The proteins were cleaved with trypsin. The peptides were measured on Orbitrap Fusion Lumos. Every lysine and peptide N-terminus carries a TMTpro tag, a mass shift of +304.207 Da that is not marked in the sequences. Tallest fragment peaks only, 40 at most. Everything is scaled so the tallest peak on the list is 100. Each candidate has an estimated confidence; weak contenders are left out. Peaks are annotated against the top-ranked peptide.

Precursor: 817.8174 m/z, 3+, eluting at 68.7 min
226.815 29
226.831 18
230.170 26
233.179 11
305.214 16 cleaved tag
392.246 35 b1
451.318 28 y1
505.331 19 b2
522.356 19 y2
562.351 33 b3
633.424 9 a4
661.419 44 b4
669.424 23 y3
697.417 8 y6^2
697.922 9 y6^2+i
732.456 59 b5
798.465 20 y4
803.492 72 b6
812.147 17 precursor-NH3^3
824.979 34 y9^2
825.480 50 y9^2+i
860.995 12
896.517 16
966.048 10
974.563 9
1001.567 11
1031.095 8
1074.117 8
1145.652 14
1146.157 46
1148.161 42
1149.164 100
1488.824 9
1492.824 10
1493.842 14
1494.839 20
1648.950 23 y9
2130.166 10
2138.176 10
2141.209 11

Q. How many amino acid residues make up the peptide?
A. A total of 15 residues.

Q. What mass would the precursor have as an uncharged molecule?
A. Multiplying (m/z − 1.00728) by 3 gives a neutral mass of 2450.430 Da.

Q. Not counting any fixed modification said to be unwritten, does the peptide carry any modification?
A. No modifications to list.

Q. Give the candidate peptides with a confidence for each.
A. SLGVAAPGTYKEFAK 99%

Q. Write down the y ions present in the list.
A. y1, y2, y3, y4, y6 and y9.

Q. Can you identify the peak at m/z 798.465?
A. Identity of m/z 798.465: y4 - the last 4 residues (EFAK), charge 1+.

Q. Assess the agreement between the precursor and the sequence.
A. theoretical_mz=817.8191; error=-2.1 ppm.